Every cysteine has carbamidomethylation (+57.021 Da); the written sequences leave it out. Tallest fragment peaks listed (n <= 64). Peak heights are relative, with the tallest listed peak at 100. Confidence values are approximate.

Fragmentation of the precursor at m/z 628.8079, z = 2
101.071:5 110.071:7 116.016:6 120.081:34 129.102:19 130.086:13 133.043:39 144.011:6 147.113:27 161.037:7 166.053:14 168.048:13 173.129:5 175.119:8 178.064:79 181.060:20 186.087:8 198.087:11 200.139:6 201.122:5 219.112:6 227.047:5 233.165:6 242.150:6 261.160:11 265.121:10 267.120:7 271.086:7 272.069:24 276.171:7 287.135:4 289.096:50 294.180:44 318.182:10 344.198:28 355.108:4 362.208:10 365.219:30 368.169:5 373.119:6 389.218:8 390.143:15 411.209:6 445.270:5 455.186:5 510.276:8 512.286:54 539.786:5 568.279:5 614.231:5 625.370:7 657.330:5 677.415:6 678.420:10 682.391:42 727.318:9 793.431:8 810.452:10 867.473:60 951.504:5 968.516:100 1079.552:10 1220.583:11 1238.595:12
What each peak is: [(147.113, "y1 +K"), (294.180, "y2 +F"), (365.219, "y3 +A"), (512.286, "y4 +F"), (625.370, "y5 +I"), (682.391, "y6 +G"), (810.452, "y7 +Q"), (867.473, "y8 +G"), (968.516, "y9 +T"), (289.096, "b2 +CQ"), (390.143, "b3 +T"), (129.102, "y1-H2O"), (130.086, "y1-NH3"), (276.171, "y2-H2O"), (1079.552, "y10-NH3"), (539.786, "y10-H2O^2"), (271.086, "b2-H2O"), (272.069, "b2-NH3"), (373.119, "b3-NH3"), (614.231, "b6-H2O"), (727.318, "b7-H2O"), (133.043, "a1"), (186.087, "internal-GQ"), (219.112, "internal-FA"), (233.165, "internal-IF-CO"), (261.160, "internal-IF"), (287.135, "internal-QTG"), (318.182, "internal-GIF"), (389.218, "internal-GIFA"), (101.071, "Q immonium"), (120.081, "F immonium")]
Sequence: CQTGQGIFAFK
Probability: 99%
Chemical formula: C56H85N15O16S | Calculated mass: 1255.6019 Da | Precursor mass error: -0.6 ppm | Explained intensity: 66% | Bond coverage: 9 of 10 | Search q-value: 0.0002

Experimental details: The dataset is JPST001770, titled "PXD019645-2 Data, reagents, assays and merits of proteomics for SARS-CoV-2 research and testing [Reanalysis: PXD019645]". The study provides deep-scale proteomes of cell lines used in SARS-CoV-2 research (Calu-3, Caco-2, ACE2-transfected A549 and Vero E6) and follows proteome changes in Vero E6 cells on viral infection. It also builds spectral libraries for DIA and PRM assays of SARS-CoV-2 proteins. Proteins were digested with trypsin. Instrument used: Orbitrap Fusion Lumos.